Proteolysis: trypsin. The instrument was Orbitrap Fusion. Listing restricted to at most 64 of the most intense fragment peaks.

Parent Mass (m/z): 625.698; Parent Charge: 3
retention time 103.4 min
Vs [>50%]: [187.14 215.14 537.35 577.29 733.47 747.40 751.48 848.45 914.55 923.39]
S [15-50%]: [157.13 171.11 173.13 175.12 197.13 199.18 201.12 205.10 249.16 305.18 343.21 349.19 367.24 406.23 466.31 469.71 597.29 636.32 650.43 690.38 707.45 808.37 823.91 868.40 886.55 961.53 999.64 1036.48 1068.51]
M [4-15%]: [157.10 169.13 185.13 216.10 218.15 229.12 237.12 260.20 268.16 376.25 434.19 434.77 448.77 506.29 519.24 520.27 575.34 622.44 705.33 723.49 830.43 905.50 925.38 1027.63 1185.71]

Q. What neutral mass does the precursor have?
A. By the relation M = (m/z − 1.00728) × 3, M is 1874.072 Da.

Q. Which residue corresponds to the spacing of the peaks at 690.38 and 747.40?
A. The peaks are 57.02 apart, matching glycine (G) with residue mass 57.02.

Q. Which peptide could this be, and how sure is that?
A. RVPIALTYITGIGNTSAK 99%

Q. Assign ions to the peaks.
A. 157.13 [internal IA-CO]; 169.13 [internal VP-CO]; 171.11 [internal GI]; 185.13 [internal IA]; 187.14 [internal LT-CO]; 197.13 [internal VP]; 201.12 [y2-NH3+]; 215.14 [internal LT]; 216.10 [internal NT]; 218.15 [y2+]; 305.18 [y3+]; 367.24 [b7-H2O++]; 376.25 [b7++]; 406.23 [y4+]; 448.77 [b8-H2O++]; 466.31 [b4+]; 520.27 [y5+]; 537.35 [b5+]; 577.29 [y6+]; 622.44 [a6+]; 650.43 [b6+]; 690.38 [y7+]; 723.49 [a7+]; 733.47 [b7-H2O+]; 747.40 [y8+]; 751.48 [b7+]; 830.43 [y9-H2O+]; 848.45 [y9+]; 886.55 [a8+]; 914.55 [b8+]; 961.53 [y10+]; 999.64 [a9+]; 1027.63 [b9+]